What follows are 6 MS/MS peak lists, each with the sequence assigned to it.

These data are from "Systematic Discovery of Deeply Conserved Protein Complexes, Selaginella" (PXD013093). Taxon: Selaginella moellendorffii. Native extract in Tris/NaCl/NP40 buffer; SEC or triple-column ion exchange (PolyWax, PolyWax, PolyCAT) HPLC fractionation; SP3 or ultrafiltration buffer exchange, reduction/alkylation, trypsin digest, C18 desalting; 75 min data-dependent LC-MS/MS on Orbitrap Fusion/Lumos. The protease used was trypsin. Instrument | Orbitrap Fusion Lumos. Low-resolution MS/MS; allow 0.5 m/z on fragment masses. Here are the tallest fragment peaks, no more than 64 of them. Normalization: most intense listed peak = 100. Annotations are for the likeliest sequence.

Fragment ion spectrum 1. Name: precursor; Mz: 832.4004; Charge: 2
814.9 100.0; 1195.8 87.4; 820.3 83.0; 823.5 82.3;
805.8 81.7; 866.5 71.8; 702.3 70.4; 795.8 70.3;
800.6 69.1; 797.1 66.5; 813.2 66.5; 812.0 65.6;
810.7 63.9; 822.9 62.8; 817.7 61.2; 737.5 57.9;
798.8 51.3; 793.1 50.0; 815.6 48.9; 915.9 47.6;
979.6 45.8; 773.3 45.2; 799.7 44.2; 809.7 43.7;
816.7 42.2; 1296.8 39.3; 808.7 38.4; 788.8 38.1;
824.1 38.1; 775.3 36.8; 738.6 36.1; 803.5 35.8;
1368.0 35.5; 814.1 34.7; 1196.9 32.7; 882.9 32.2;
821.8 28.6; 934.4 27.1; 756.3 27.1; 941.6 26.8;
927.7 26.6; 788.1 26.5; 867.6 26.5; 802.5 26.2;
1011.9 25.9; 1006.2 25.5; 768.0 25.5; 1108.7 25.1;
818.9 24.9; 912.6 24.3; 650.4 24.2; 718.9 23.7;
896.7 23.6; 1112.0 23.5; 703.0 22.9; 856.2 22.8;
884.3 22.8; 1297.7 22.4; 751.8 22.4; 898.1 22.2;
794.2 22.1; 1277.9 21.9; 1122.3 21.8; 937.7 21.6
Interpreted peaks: {"y5": 650.4, "y6": 737.5, "y6 13C": 738.6, "y15 2+": 797.1, "parent-H2O 2+": 823.5, "y7": 866.5, "y7 13C": 867.6, "y8": 979.6, "y9": 1108.7, "y10": 1195.8, "y10 13C": 1196.9, "y11": 1296.8, "y11 13C": 1297.7}
Leading candidate: APGAATSELESFAQER (prob. 0.99)
Source protein: Uncharacterized protein (SELMODRAFT_438930, D8R0I5)

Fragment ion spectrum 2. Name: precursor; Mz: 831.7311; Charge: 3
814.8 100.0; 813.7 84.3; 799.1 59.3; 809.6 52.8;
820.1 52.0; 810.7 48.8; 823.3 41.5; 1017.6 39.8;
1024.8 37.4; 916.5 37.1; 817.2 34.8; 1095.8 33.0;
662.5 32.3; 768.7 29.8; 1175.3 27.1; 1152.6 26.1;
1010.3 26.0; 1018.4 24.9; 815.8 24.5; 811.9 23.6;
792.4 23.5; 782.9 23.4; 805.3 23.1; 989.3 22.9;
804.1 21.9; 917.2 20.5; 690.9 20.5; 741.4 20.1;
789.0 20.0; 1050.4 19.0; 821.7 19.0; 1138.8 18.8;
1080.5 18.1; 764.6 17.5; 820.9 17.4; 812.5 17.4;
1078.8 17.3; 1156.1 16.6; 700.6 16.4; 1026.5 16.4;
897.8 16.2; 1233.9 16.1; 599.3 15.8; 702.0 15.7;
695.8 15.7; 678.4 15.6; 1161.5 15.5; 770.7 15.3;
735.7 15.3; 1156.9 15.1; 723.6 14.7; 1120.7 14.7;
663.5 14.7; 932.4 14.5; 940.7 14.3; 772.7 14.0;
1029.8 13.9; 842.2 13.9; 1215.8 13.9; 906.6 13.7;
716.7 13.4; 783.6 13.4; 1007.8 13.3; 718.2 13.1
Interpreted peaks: {"y7": 662.5, "y7 13C": 663.5, "y13 2+": 678.4, "b14 2+": 735.7, "y8": 809.6, "b17 2+": 916.5, "y10": 1024.8, "y11": 1095.8, "b11-H2O": 1120.7, "b11 or b22 2+": 1138.8, "y22 2+": 1161.5}
Leading candidate: TASTVIDEFSSLFASQFGSGNEAK (prob. 0.90)

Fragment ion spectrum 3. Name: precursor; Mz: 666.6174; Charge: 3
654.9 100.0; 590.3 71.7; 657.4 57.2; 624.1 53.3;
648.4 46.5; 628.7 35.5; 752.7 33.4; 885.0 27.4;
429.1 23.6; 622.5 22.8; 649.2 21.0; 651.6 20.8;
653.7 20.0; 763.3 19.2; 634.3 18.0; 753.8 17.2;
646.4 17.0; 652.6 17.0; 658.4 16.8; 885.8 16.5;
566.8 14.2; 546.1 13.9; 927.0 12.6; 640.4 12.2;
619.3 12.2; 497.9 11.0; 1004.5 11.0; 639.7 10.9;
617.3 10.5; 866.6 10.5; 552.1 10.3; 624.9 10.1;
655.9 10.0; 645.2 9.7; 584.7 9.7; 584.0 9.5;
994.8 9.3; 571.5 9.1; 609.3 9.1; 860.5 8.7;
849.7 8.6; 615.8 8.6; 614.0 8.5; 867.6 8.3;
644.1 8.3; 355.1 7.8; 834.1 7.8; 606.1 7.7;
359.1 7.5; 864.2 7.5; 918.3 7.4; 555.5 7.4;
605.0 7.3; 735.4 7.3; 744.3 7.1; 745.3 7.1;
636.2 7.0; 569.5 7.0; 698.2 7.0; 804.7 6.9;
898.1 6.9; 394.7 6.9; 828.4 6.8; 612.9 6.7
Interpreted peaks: {"y8 2+": 497.9, "y9 2+": 555.5, "b9 2+": 566.8, "y14 3+": 590.3, "b5-H2O": 619.3, "y10 2+ or b10 2+": 624.1, "y15 3+": 628.7, "b12 2+": 752.7, "y12 2+": 763.3, "y7": 866.6, "b8": 1004.5}
Leading candidate: DDDKYDHDKDQESPYK (prob. 0.90)
Source protein: Germin-like protein (SELMODRAFT_270502, D8R122)

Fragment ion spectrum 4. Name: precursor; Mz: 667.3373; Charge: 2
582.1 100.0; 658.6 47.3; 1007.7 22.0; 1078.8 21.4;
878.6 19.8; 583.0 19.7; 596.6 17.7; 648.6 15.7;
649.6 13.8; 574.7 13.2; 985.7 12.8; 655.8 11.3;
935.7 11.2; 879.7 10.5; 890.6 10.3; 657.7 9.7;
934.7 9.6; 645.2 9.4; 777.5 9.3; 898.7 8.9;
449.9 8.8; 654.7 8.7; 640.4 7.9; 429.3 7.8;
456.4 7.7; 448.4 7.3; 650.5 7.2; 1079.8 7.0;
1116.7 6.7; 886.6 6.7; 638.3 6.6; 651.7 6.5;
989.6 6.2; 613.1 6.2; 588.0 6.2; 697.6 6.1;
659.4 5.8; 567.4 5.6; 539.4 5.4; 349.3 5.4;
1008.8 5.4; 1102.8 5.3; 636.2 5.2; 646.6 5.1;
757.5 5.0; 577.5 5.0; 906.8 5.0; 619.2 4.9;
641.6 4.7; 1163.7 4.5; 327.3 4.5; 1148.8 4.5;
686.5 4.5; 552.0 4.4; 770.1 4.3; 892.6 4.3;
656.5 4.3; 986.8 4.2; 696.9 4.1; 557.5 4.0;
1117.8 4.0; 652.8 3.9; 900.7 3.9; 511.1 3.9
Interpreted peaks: {"b4": 327.3, "y3": 349.3, "y4": 448.4, "b5": 456.4, "b6-H2O": 539.4, "b6": 557.5, "y5": 577.5, "y11 2+": 596.6, "y6": 648.6, "parent-H2O 2+": 658.6, "b7": 686.5, "b8": 757.5, "y7": 777.5, "y8": 878.6, "y8 13C": 879.7, "b9": 886.6, "b10": 985.7, "b10 13C": 986.8, "y9-H2O": 989.6, "y9": 1007.7, "y9 13C": 1008.8, "y10": 1078.8, "y10 13C": 1079.8, "b11": 1116.7, "b11 13C": 1117.8}
Leading candidate: AAIAETEAEVMAK (prob. 0.99)

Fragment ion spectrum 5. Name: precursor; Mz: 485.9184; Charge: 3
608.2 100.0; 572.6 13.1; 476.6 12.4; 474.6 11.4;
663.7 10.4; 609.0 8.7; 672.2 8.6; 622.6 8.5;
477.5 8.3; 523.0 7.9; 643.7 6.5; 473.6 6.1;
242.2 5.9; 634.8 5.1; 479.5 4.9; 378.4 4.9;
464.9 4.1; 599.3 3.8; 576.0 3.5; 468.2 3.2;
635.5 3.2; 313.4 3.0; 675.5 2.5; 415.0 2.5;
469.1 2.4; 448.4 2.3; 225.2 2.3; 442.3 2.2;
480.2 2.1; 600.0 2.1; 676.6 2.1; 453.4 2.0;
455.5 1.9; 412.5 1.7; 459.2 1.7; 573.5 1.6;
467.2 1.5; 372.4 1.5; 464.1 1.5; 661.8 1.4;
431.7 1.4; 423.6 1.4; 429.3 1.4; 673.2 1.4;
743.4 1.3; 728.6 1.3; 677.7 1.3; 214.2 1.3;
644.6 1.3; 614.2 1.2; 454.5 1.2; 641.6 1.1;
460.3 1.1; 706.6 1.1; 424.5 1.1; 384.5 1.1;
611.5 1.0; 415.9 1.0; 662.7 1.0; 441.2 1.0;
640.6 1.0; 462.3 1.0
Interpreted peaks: {"b2": 242.2, "b3": 313.4, "y8 2+": 473.6, "y9 2+": 523.0, "y10 2+": 572.6, "y11 2+": 608.2, "y12 2+": 672.2, "y5": 675.5}
Leading candidate: LQAVVVNGSM[Oxidation]EHR (prob. 0.99)

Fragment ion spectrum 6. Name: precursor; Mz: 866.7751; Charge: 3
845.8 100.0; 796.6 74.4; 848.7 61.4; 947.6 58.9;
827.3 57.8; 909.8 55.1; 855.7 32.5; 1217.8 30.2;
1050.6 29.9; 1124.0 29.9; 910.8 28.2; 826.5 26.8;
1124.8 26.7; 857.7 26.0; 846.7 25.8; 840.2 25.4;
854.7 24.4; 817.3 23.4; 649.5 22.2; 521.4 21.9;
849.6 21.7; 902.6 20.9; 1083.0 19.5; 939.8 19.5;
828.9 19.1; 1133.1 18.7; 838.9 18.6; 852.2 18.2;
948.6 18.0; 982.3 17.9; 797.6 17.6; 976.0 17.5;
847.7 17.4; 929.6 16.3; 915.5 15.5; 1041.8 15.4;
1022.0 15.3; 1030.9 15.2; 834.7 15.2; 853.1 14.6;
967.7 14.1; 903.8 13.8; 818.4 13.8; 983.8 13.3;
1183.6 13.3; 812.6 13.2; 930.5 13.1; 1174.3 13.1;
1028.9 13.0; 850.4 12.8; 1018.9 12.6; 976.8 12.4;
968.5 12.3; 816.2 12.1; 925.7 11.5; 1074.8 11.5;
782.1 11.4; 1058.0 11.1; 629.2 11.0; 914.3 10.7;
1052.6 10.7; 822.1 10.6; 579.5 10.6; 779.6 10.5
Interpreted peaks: {"y5": 521.4, "b12 2+": 629.2, "y6": 649.5, "y7-NH3": 779.6, "y7": 796.6, "y7 13C": 797.6, "y15 2+": 826.5, "b16 2+": 845.8, "y8": 909.8, "y8 13C": 910.8, "b9-H2O": 929.6, "b9": 947.6, "b9 13C": 948.6, "b23-H2O 2+": 1217.8}
Leading candidate: ELEGAFQATPLVDGNFIFQSVTSK (prob. 0.90)
Source protein: Agglutinin domain-containing protein (SELMODRAFT_431850, D8TE00)